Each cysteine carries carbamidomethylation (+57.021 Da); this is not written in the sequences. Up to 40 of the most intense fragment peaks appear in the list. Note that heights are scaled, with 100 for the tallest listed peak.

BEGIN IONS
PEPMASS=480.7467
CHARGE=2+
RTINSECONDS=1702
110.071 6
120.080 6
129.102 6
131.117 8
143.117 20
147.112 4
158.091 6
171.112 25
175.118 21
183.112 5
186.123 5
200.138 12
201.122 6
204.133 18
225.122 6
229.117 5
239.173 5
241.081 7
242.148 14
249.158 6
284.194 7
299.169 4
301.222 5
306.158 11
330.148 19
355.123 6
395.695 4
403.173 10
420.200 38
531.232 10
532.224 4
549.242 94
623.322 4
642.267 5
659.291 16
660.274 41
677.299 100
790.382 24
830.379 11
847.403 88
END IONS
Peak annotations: [(143.117, "a2"), (158.091, "y1-NH3"), (171.112, "b2"), (175.118, "y1"), (242.148, "internal LQ"), (284.194, "b3"), (299.169, "internal GLQ"), (306.158, "y2"), (330.148, "y5-H2O²⁺"), (395.695, "y6²⁺"), (403.173, "y3-NH3"), (420.200, "y3"), (531.232, "y4-H2O"), (549.242, "y4"), (659.291, "y5-H2O"), (660.274, "y5-NH3"), (677.299, "y5"), (790.382, "y6"), (830.379, "y7-NH3"), (847.403, "y7")]
Rank 1: LGLQENMR [0.99]
Modified residues: none | Elemental formula: C39H69N13O13S | Calculated mass: 959.4859 Da | Backbone bonds with an ion: 7 of 7 | Source protein: P2X purinoceptor 1 (P2RX1, P51575) | Taxon: Homo sapiens | Neutral mass: 959.479 Da | Order not fixed by the main ion series: none

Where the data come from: The origin of the sample is Homo sapiens. Fragmentation used: HCD.